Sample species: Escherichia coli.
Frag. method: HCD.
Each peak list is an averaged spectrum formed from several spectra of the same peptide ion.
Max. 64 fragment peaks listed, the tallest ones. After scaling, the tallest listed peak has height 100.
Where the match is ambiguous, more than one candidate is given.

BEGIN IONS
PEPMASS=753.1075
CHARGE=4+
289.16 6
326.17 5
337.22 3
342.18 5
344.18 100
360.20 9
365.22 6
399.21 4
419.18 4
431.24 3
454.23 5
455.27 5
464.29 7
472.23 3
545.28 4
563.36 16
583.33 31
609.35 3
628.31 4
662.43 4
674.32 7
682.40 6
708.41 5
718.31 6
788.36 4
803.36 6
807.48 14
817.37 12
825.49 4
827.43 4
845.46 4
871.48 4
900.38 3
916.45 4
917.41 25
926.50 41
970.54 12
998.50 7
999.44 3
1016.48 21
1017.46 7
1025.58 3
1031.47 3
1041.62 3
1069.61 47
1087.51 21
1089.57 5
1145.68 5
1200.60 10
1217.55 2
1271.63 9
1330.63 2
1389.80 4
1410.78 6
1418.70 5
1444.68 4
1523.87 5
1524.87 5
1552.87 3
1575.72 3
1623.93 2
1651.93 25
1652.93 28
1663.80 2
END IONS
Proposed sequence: TTTDPMAVVDWINM[+15.9949]FALAVNEENAAGGR
Estimated probability: 99%
Calculated mass: 3008.4008 Da
Matched intensity: 28%
Protein: L-serine dehydratase 2 (sdaB, P30744)
Position in protein: 253-280
Organism: Escherichia coli
What each peak is:
m/z 289.16: y3
m/z 360.20: y4
m/z 431.24: y5
m/z 545.28: y6
m/z 674.32: y7
m/z 803.36: y8
m/z 917.41: y9
m/z 1016.48: y10
m/z 1087.51: y11
m/z 1200.60: y12
m/z 1271.63: y13
m/z 1418.70: y14
m/z 419.18: b4
m/z 718.31: b7
m/z 817.37: b8
m/z 916.45: b9
m/z 1031.47: b10
m/z 1217.55: b11
m/z 1330.63: b12
m/z 1444.68: b13
m/z 900.38: y9-NH3
m/z 999.44: y10-NH3
m/z 399.21: int. PMAV